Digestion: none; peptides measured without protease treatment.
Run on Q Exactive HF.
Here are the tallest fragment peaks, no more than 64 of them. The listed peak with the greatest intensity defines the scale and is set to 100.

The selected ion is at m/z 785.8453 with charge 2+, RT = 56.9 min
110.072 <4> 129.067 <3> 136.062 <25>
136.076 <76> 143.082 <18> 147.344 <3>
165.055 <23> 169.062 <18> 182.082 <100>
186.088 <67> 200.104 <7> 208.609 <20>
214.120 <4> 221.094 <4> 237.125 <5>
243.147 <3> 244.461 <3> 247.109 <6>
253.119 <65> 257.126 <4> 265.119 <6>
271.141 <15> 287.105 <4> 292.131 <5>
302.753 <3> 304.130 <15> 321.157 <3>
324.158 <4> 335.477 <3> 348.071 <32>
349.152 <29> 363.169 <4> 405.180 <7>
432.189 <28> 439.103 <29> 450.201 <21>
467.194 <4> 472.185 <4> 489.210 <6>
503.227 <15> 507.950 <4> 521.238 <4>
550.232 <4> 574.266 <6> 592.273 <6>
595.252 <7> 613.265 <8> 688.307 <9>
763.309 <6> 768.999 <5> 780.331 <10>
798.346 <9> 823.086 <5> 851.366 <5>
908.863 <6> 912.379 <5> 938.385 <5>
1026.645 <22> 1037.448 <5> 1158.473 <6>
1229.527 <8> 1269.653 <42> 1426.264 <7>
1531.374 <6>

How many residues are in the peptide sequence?
15 amino acid residues.

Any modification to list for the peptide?
No, none to report.

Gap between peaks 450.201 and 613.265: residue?
The residue mass of tyrosine (Y) is 163.063, which matches the gap of 163.064.

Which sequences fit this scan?
GQYTYGQGTYGAAAY (confident)

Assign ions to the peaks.
* 129.07 = int. GA
* 136.08 = imm(Y)
* 143.08 = int. AA
* 169.06 = b2-NH3
* 182.08 = y1
* 186.09 = b2
* 200.10 = int. GAA
* 214.12 = int. AAA
* 221.09 = int. YG
* 237.13 = int. YT-CO
* 247.11 = int. YT-H2O
* 253.12 = y2
* 265.12 = int. YT
* 271.14 = int. GAAA
* 292.13 = int. QY
* 321.16 = a3
* 324.16 = y3
* 349.15 = b3
* 363.17 = int. YGAA
* 432.19 = b4-H2O
* 450.20 = b4
* 595.25 = b5-H2O
* 613.27 = b5
* 780.33 = b7-H2O
* 798.35 = b7
* 1229.53 = b12-H2O

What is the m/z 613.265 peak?
That's b5 at m/z 613.265, in other words the first 5 residues (GQYTY), charge 1+.

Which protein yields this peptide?
Probable ATP-dependent RNA helicase DDX17 (DDX17, Q92841), residues 631 to 645.

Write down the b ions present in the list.
b2, b3, b4, b5 and b7.

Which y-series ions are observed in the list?
y1, y2 and y3.